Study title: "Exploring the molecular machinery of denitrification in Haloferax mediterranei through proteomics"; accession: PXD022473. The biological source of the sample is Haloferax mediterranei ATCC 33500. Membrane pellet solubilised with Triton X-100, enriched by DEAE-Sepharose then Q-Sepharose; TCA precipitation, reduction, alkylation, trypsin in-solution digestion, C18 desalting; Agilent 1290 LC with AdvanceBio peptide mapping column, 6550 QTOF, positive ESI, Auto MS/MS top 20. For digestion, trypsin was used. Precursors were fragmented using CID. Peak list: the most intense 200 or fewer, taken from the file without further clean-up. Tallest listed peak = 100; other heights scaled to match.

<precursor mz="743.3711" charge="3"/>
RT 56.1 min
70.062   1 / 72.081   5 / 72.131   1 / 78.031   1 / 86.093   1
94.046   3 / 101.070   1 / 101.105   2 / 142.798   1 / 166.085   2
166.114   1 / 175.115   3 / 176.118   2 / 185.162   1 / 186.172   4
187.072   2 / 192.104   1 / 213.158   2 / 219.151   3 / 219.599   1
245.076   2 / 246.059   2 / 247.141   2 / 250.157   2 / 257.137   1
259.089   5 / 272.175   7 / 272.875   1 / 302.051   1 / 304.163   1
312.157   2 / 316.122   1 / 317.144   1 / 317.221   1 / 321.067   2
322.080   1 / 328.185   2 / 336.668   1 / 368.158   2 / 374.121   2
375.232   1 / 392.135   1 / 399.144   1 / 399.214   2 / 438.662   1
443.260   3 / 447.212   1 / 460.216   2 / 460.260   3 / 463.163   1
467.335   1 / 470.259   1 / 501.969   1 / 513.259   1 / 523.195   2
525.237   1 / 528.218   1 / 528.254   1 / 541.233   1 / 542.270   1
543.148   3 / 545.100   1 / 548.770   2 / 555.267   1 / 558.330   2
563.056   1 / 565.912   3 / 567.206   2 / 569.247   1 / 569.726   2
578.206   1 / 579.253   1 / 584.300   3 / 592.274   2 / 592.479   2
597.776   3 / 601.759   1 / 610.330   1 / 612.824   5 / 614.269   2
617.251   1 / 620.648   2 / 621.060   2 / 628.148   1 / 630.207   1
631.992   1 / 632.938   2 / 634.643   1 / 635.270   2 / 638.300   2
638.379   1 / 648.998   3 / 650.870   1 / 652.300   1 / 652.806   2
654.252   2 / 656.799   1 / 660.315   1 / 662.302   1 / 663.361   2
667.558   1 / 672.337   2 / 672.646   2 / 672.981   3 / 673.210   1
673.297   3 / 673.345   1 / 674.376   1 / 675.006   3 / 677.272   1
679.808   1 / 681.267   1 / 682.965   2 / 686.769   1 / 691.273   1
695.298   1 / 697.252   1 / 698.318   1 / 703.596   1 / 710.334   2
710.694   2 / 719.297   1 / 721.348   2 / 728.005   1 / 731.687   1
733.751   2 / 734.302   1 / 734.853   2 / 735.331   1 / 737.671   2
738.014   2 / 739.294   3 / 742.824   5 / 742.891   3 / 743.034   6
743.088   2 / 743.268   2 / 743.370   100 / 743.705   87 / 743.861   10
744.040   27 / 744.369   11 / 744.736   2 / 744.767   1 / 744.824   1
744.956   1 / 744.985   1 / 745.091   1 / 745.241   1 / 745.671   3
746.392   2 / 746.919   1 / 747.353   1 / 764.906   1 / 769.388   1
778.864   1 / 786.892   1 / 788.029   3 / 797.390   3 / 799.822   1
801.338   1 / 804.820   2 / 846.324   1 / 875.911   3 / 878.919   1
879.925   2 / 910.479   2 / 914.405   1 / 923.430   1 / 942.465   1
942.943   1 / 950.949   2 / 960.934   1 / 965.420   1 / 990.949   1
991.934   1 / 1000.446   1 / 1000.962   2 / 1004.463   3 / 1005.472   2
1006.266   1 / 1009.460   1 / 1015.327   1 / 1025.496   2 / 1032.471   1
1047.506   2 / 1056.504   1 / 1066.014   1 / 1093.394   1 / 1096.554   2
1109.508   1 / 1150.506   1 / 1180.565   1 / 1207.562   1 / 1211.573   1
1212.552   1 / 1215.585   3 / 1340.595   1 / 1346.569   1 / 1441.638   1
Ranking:
1. VLDGSGQPIDGGPEIVPDERR with a sodium ion in place of a proton (+21.982 Da) (unlocalised), tentative
Observed mass: 2227.091 Da
Assignments: P immonium 70.062; V immonium 72.081; L/I immonium 86.093; Q immonium 101.070; y2^2 166.114; y1 175.115; a2 185.162; b2 213.158; b3 328.185; y5^2 336.668; y3 460.260; y10^2 584.300; y11^2 612.824; y5 672.337; y19^3 672.646; y19^3+i 672.981; y16^2 878.919; y18^2 950.949; b10 1004.463; b10+i 1005.472; y20-NH3^2 1056.504; b13 1215.585